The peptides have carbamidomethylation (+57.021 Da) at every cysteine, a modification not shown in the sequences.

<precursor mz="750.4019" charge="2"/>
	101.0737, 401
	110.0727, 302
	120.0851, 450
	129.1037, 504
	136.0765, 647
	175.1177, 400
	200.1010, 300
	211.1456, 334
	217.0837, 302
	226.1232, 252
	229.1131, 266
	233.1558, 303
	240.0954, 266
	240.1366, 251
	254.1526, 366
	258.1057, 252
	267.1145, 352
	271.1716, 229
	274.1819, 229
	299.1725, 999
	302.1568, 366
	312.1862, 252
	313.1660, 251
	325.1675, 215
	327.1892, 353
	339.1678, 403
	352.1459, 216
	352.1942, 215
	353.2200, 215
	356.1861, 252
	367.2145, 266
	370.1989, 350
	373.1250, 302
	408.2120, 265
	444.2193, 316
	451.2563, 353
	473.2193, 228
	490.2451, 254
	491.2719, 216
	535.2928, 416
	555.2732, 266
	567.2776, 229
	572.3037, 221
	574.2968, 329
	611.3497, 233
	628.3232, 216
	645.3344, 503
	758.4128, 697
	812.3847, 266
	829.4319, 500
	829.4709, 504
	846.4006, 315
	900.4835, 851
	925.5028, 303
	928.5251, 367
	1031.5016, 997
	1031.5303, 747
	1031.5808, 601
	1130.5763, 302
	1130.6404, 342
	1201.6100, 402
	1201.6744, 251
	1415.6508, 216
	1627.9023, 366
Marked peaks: y1 +R = 175.1177; y2 +V = 274.1819; y5 +NGE = 574.2968; y6 +A = 645.3344; y7 +L = 758.4128; y9 +AA = 900.4835; y10 +M = 1031.5303; y11 +V = 1130.5763; b3 +GLQ = 299.1725; b4-H2O = 352.1942; a3 = 271.1716
Sequences that fit:
- GLQAVMAALANGEVR [99%]
PTMs: none
Chemical formula: C63H110N20O20S
Monoisotopic mass: 1498.7926 Da
Bonds covered: 9 of 14
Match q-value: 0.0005
Protein match: BBSome complex member BBS1 (Bbs1, Q3V3N7)
Residues the ladder does not order: G1-Q3, N11-E13

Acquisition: In terms of species, the sample is from Mus musculus. Conditions of this sample: material: testis; genotype: PRSS37-EGFP knock-in heterozygous; extract: anti-GFP immunoprecipitation. The digestion used trypsin. Instrument: TripleTOF 5600.